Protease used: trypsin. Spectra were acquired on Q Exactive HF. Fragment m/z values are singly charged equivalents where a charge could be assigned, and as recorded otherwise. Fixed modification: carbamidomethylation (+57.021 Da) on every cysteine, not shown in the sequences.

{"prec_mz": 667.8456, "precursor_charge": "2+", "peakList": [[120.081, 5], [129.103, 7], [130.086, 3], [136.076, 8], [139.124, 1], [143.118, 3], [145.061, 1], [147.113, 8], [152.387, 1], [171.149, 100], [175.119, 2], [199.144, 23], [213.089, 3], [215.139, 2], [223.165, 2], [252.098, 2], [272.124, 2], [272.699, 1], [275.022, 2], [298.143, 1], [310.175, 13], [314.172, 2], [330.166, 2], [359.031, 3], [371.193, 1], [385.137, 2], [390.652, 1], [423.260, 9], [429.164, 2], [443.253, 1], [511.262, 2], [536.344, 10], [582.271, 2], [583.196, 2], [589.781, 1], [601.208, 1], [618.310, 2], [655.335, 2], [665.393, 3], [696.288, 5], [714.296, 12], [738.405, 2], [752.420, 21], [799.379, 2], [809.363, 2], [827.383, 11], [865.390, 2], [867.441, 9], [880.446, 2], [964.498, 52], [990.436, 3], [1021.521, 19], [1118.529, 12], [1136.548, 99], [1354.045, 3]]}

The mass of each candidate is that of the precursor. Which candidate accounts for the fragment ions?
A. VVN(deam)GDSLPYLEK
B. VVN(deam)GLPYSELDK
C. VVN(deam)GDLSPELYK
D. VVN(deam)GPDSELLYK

D (VVN(deam)GPDSELLYK).

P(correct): 0.99
Identified fragments:
171.149	a2
1136.548	y10
964.498	y8
199.144	b2
752.420	y6
1021.521	y9
310.175	y2
1118.529	y10-H2O
536.344	y4
867.441	y7
423.260	y3
147.113	y1
136.076	Imm-Y
129.103	y1-H2O
213.089	int. PD
130.086	y1-NH3
665.393	y5
385.137	int. N(deam)GPD
511.262	y9++
272.124	int. VN(deam)G
655.335	int. PDSELL
618.310	y11++
429.164	int. PDSE
330.166	int. SEL
314.172	b3
371.193	b4
443.253	int. SELL